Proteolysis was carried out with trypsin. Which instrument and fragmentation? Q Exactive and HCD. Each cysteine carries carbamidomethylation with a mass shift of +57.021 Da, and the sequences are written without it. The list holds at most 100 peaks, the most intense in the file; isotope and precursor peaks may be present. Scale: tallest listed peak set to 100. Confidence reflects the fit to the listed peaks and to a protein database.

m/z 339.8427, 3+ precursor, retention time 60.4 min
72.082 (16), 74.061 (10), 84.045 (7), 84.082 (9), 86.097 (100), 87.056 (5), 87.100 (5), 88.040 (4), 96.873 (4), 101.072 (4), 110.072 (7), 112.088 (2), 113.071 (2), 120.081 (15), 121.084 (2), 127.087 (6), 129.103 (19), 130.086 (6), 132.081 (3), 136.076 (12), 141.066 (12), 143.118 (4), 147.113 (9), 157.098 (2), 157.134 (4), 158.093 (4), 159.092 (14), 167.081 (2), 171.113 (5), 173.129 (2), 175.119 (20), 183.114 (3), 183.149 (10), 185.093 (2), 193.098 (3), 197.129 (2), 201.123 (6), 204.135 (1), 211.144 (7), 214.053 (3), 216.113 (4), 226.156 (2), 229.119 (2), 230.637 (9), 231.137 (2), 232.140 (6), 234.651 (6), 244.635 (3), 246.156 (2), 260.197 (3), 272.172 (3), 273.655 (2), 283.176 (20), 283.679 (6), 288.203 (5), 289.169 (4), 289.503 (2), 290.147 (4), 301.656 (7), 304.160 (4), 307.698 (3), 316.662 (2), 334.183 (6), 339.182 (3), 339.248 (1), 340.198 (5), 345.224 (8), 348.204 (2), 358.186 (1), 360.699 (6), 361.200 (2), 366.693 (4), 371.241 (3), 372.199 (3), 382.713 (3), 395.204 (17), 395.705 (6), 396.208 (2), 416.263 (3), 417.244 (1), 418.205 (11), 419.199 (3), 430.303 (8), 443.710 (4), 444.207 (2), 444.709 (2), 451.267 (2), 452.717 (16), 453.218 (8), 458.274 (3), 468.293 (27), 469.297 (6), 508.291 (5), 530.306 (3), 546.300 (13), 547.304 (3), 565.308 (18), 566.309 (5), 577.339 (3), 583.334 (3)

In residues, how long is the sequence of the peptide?
It contains 8 residues.

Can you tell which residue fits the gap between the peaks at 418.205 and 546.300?
The interval measures 128.095 and matches lysine (K), residue mass 128.095.

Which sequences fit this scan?
LDGWKQDR (very high, 99%)

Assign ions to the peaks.
* 86.10 = L/I immonium
* 175.12 = y1
* 395.20 = y6²⁺
* 452.72 = y7²⁺
* 159.09 = W immonium
* 546.30 = y4
* 418.21 = y3
* 84.08 = K-NH3 immonium
* 453.22 = y7²⁺+i
* 84.05 = Q-NH3 immonium
* 395.71 = y6²⁺+i
* 201.12 = a2
* 87.10 = L/I immonium+i
* 366.69 = y5²⁺
* 443.71 = y7-H2O²⁺
* 158.09 = y1-NH3
* 101.07 = Q immonium
* 88.04 = D immonium
* 290.15 = y2
* 547.30 = y4+i
* 273.66 = y4²⁺
* 229.12 = b2
* 112.09 = R-NH3 immonium
* 396.21 = y6²⁺+2i

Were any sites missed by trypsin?
The number of missed sites is 1: after K5.